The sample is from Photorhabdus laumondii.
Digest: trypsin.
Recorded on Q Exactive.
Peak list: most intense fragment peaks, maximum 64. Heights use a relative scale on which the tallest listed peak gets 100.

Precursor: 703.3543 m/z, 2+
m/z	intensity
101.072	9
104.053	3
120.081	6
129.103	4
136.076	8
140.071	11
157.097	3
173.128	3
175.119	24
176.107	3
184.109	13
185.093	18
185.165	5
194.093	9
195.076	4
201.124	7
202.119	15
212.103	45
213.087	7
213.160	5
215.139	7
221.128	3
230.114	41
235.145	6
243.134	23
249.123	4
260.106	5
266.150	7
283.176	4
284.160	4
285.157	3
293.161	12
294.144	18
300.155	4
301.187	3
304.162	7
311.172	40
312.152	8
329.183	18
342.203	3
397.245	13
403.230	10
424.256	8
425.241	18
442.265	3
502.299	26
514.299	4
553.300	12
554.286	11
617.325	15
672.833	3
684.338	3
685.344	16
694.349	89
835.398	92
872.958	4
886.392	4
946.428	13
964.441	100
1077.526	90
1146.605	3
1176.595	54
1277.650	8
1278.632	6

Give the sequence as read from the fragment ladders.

At charge 2+, a precursor m/z of 703.3543 gives a neutral mass of 1404.694 Da.

y series, C-terminal residue first, counted from water plus a proton (19.018):
y1 175.119: +156.101 = R
y2 304.162: +129.043 = E
y3 403.230: +99.068 = V
y4 502.299: +99.069 = V
y5 617.325: +115.026 = D
y7 835.398: +218.073 = possibly A + M(+15.99), or M + S
y8 964.441: +129.043 = E
y9 1077.526: +113.085 = L/I
y10 1176.595: +99.069 = V
y11 1277.650: +101.055 = T
Last y -> MH+ (whole peptide): 128.05 = Q

Stepping through the b ions from the N-terminus, beginning from a proton (1.007):
b2 230.114: +229.107 = possibly Q + T
b3 329.183: +99.069 = V
b4 442.265: +113.082 = L/I

These singly charged ions give only part of the sequence: QTVLE<gap 218.073>DVVER. Any L could be I.

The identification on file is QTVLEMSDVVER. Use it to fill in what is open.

Gap 218.073 -> MS (218.073)
Peptide mass: 1404.692 Da (calculated).

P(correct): 0.99
Ion assignments:
- a1, 101.072
- imm(M), 104.053
- int TV-CO, 173.128
- y1, 175.119
- int VL-CO, 185.165
- int TV, 201.124
- a2, 202.119
- b2-H2O, 212.103
- b2-NH3, 213.087
- int VL, 213.160
- int LE-CO, 215.139
- b2, 230.114
- int LE, 243.134
- a3, 301.187
- y2, 304.162
- b3-H2O, 311.172
- b3, 329.183
- int VLE, 342.203
- y3, 403.230
- b4-H2O, 424.256
- b4-NH3, 425.241
- b4, 442.265
- y4, 502.299
- b5-H2O, 553.300
- b5-NH3, 554.286
- y5, 617.325
- b6-H2O, 684.338
- precursor-H2O²⁺, 694.349
- y7, 835.398
- b8-H2O, 886.392
- y8-H2O, 946.428
- y8, 964.441
- y9, 1077.526
- y10, 1176.595
- y11, 1277.650
- y11+i, 1278.632